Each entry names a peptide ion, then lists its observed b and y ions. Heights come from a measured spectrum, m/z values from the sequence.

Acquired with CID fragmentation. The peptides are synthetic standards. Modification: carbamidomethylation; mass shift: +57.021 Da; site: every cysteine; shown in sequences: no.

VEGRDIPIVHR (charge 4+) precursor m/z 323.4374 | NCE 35
397.891:1000 (y10+++)
354.877:741 (y9+++)
411.246:152 (y3)
312.178:144 (y2)
311.195:113 (y5++)
367.737:83 (y6++)
384.206:80 (b7++)
229.118:79 (b2)
440.748:63 (b8++)
524.330:30 (y4)
335.680:25 (b6++)
335.870:25 (y8+++)
206.127:24 (y3++)
372.877:23 (b10+++)
175.119:23 (y1)
175.448:23 (y4+++)
442.241:20 (b4)
156.593:14 (y2++)
621.383:14 (y5)
279.138:13 (b5++)
286.140:12 (b3)
207.799:8 (y5+++)
425.251:6 (y7++)
221.624:4 (b4++)
283.836:2 (y7+++)
490.282:2 (b9++)
137.754:2 (y3+++)
557.268:1 (b5)
670.352:1 (b6)
104.731:1 (y2+++)
531.812:1 (y9++)
880.489:1 (b8)

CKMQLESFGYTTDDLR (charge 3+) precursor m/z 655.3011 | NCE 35
720.352:1000 (y6)
622.776:864 (b10++)
619.305:784 (y5)
940.437:762 (y8)
541.244:536 (b9++)
883.416:455 (y7)
518.257:434 (y4)
673.299:382 (b11++)
512.733:369 (b8++)
838.850:325 (b14++)
288.203:324 (y2)
587.772:252 (y10++)
544.256:240 (y9++)
790.359:224 (b6)
877.391:220 (b7)
895.392:215 (b15++)
548.232:172 (b4)
1081.480:137 (b9)
442.211:132 (y7++)
439.199:131 (b7++)
781.337:130 (b13++)
1024.459:126 (b8)
723.823:103 (b12++)
395.683:99 (b6++)
289.133:90 (b2)
403.230:89 (y3)
708.836:63 (y12++)
1087.505:62 (y9)
772.865:61 (y13++)
661.316:50 (b5)
470.722:47 (y8++)
310.156:47 (y5++)
360.680:45 (y6++)
1174.537:41 (y10)
420.173:32 (b3)
1244.544:25 (b10)
331.162:25 (b5++)
902.433:20 (y15++)
274.620:5 (b4++)
202.119:5 (y3++)
1303.580:4 (y11)
1345.592:3 (b11)

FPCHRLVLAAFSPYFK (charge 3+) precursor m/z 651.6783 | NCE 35
583.319:1000 (b10++)
455.739:793 (b7++)
854.953:741 (y14++)
859.435:599 (y7)
547.800:566 (b9++)
788.398:557 (y6)
512.281:464 (b8++)
930.472:461 (y8)
1043.556:398 (y9)
774.938:389 (y13++)
641.329:375 (y5)
830.427:356 (b14++)
903.961:314 (b15++)
700.369:220 (b12++)
554.297:189 (y4)
406.205:122 (b6++)
706.408:119 (y12++)
910.472:103 (b7)
405.159:82 (b3)
522.282:76 (y9++)
542.218:65 (b4)
294.181:63 (y2)
698.319:60 (b5)
245.128:54 (b2)
1023.556:48 (b8)
748.895:46 (b13++)
457.245:44 (y3)
628.358:43 (y11++)
811.403:42 (b6)
1142.625:37 (y10)
349.663:37 (b5++)
1165.630:33 (b10)
656.853:32 (b11++)
571.816:29 (y10++)
1094.593:26 (b9)
1312.698:11 (b11)
321.168:10 (y5++)
430.221:9 (y7++)
229.126:6 (y3++)
1255.708:4 (y11)
271.613:3 (b4++)
1399.730:3 (b12)